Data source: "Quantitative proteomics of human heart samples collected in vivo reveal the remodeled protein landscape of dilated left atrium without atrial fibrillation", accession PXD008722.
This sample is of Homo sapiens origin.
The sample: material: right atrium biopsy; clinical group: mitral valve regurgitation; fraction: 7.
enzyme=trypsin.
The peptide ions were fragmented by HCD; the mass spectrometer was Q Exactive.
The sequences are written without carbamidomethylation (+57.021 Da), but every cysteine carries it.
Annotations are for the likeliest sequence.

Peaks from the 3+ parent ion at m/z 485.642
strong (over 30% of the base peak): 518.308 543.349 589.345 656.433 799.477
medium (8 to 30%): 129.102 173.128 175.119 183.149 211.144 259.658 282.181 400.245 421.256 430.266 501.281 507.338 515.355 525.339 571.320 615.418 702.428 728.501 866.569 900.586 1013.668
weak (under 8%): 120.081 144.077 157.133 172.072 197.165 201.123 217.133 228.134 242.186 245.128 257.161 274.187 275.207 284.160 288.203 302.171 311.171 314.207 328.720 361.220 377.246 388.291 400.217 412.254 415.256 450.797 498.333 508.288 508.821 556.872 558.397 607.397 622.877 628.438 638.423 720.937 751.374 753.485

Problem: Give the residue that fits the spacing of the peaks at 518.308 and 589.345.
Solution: Observed difference: 71.037. Matching residue: alanine (A). Residue mass: 71.037.

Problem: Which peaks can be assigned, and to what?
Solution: immonium F (120.081), int(TV-CO) (173.128), y1 (175.119), int(LP-CO) (183.149), int(TV) (201.123), int(LP) (211.144), int(PF-CO) (217.133), int(PF) (245.128), y2-NH3 (257.161), y4++ (259.658), y2 (274.187), int(PLA) (282.181), int(TTV-H2O) (284.160), int(TTV) (302.171), int(TVI) (314.207), b6++ (328.720), b7++ (377.246), y7++ (400.245), b4-H2O (412.254), int(TTVI) (415.256), y3 (421.256), b4 (430.266), y4-NH3 (501.281), a5 (515.355), y4 (518.308), b5-H2O (525.339), b5 (543.349), y5 (589.345), a6 (628.438), b6-H2O (638.423), b6 (656.433), y6 (702.428), b7 (753.485), y7 (799.477), b8 (866.569)

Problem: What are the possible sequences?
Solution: KTTVILPLAPFVR, near certain

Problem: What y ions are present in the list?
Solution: y1, y2, y3, y4, y5, y6 and y7.

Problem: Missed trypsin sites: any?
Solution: After K1; 1 in total.